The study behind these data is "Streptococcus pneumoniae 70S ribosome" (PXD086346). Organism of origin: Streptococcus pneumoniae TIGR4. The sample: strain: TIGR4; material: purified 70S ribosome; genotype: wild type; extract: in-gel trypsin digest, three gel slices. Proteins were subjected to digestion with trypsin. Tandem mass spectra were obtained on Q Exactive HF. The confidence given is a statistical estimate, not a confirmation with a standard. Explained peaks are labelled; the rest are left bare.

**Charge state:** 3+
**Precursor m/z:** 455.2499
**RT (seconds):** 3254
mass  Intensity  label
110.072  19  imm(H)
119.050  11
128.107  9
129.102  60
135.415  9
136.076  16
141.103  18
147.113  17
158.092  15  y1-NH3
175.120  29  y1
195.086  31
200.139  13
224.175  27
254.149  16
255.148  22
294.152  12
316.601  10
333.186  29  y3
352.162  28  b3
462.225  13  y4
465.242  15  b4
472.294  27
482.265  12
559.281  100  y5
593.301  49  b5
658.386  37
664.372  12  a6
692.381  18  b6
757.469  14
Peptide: DVHLQVIPESAR
Assignment confidence: firm
Modified residues: none
Elemental formula: C59H98N18O19
Monoisotopic mass: 1362.7256 Da
Share of listed intensity explained: 48%
Cleavages seen: 8 of 11
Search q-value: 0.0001
Source protein: histidine kinase (SP_0084, A0A0H2UMW9)
Protein positions: 219-230
Protein's organism: Streptococcus pneumoniae
Order not shown by the fragments: D1-H3, S10-A11